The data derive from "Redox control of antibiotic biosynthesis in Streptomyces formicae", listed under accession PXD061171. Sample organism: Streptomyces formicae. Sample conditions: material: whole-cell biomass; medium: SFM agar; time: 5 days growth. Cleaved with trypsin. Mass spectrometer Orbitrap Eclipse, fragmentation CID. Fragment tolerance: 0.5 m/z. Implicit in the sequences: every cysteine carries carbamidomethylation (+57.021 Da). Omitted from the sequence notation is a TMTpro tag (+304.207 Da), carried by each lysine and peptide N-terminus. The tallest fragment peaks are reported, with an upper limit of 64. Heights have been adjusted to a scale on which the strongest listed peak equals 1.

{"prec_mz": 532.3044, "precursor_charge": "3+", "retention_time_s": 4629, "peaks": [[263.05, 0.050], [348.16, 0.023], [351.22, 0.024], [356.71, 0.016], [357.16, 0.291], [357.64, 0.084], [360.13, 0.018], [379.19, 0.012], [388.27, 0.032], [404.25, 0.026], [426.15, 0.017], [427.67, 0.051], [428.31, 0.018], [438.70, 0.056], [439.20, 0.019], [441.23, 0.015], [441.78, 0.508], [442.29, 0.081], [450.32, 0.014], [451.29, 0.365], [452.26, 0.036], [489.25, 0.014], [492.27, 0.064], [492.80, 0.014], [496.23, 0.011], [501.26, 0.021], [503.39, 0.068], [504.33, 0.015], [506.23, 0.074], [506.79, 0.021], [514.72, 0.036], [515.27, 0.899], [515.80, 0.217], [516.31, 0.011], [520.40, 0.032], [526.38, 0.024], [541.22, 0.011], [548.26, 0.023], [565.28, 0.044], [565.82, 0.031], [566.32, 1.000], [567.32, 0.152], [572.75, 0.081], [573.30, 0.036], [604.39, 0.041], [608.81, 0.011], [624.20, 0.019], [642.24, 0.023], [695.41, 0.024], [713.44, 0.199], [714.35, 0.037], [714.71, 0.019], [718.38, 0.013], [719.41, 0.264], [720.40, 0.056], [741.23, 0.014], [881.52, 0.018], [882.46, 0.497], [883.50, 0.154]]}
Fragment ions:
ion	m/z
y1	451.29
y2	566.32
y3	713.44
y3^2	357.16
y4^2	438.70
b1	404.25
b2	503.39
b3	604.39
b4	719.41
b5	882.46
b5^2	441.78
b6^2	515.27
b7^2	572.75
y2-18	548.26
y3-18	695.41
b4-18^2	351.22
b6-18^2	506.23
y1 M+1	452.26
b2 M+1	504.33
y2 M+1	567.32
y3 M+1	714.35
b4 M+1	720.40
b5 M+1	883.50
Interpretation: VVTDYFDK (prob. 0.99)
Mods: only the fixed ones
Calculated monoisotopic mass: 1593.8900 Da
Share of listed intensity explained: 81%
Neutral mass: 1593.891 Da